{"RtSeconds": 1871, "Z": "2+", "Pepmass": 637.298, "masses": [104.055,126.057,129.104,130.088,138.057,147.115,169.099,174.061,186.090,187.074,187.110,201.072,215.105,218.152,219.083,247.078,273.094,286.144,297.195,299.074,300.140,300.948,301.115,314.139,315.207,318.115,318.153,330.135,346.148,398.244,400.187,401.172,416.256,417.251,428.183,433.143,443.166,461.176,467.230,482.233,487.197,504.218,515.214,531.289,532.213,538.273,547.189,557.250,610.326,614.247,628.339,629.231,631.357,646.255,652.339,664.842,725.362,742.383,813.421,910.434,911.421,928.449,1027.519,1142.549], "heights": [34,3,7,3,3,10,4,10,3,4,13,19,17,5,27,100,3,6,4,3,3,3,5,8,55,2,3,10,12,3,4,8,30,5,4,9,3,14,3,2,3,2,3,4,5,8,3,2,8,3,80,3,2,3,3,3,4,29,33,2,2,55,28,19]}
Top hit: MDVDANPDTPAK
Confidence: high
Modified residues: none
Chemical formula: C52H84N14O21S
Calculated monoisotopic mass: 1272.5656 Da
Intensity explained: 88%
Neutral mass: 1272.581 Da
Stretches of unproven order: none
Ions assigned: {"104.055": "immonium M", "129.104": "y1-H2O", "130.088": "y1-NH3", "147.115": "y1", "169.099": "internal-PA", "186.090": "internal-AN", "187.074": "internal-DA", "187.110": "internal-DV-CO", "215.105": "internal-DV", "218.152": "y2", "219.083": "a2", "247.078": "b2", "286.144": "internal-VDA", "297.195": "y3-H2O", "301.115": "internal-DAN", "314.139": "internal-PDT", "315.207": "y3", "318.153": "a3", "330.135": "internal-DVD", "346.148": "b3", "398.244": "y4-H2O", "400.187": "internal-VDAN", "401.172": "internal-DVDA", "416.256": "y4", "428.183": "internal-NPDT", "443.166": "b4-H2O", "461.176": "b4", "482.233": "internal-PDTPA", "504.218": "a5", "531.289": "y5", "532.213": "b5", "610.326": "y6-H2O", "628.339": "y6", "629.231": "b6-NH3", "646.255": "b6", "725.362": "y7-NH3", "742.383": "y7", "813.421": "y8", "910.434": "y9-H2O", "911.421": "y9-NH3", "928.449": "y9", "1027.519": "y10", "1142.549": "y11"}

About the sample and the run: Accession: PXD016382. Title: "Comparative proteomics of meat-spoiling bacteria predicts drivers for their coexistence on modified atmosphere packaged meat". Experimental condition: material: bacterial cells; medium: meat simulation medium; time: exponential growth phase. Proteolytic enzyme: trypsin. These are HCD spectra acquired on Q Exactive HF-X.